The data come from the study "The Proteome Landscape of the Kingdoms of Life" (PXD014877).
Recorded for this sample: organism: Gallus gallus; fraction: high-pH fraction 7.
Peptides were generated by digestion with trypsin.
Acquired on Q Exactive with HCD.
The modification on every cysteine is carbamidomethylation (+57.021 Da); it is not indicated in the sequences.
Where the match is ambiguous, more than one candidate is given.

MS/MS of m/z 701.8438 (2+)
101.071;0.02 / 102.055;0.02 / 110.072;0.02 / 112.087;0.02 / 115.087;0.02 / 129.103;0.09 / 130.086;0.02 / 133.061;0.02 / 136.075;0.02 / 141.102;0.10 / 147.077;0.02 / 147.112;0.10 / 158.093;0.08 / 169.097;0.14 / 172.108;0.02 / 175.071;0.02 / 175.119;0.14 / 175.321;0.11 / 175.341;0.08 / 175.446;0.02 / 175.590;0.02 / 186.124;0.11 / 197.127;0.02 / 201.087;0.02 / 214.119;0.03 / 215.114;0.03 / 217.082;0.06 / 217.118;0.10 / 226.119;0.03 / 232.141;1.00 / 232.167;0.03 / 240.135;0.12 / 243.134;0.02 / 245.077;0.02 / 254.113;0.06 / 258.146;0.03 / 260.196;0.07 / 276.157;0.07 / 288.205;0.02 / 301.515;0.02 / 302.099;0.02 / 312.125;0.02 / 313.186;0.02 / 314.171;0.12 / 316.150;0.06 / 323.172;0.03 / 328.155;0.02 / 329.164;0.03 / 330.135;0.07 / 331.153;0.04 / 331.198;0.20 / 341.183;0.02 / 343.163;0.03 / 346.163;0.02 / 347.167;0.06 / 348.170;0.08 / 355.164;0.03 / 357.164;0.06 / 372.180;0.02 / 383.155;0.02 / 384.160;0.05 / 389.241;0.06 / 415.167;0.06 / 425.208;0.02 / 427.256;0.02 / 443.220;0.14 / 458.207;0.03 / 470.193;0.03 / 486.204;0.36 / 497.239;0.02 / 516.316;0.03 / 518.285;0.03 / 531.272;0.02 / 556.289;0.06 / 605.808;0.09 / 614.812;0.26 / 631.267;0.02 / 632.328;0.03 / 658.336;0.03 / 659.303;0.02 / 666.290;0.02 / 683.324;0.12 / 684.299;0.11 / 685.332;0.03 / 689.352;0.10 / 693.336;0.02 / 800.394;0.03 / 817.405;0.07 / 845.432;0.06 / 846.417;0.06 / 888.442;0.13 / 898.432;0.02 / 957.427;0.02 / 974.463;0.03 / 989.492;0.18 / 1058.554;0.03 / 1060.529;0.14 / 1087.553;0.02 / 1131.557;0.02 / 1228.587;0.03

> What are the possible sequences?
SSPAATAQSAAEPSK
Estimated probability: 99%

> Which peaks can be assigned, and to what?
147.112 -> y1, 331.198 -> y3, 531.272 -> y5, 689.352 -> y7, 817.405 -> y8, 888.442 -> y9, 989.492 -> y10, 1060.529 -> y11, 1131.557 -> y12, 614.812 -> y13++, 658.336 -> y14++, 175.071 -> b2, 343.163 -> b4, 129.103 -> y1-H2O, 130.086 -> y1-NH3, 217.118 -> y2-NH3, 313.186 -> y3-H2O, 314.171 -> y3-NH3, 443.220 -> y4-NH3, 605.808 -> y13-H2O++, 254.113 -> b3-H2O, 497.239 -> b6-H2O, 147.077 -> a2, 693.336 -> parent-NH3++, 240.135 -> int PAA, 341.183 -> int PAAT, 101.071 -> Imm-Q, 102.055 -> Imm-E

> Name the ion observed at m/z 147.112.
mz=147.112; ion=y1; description=the last residue (K), charge 1+

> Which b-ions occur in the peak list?
b2 and b4.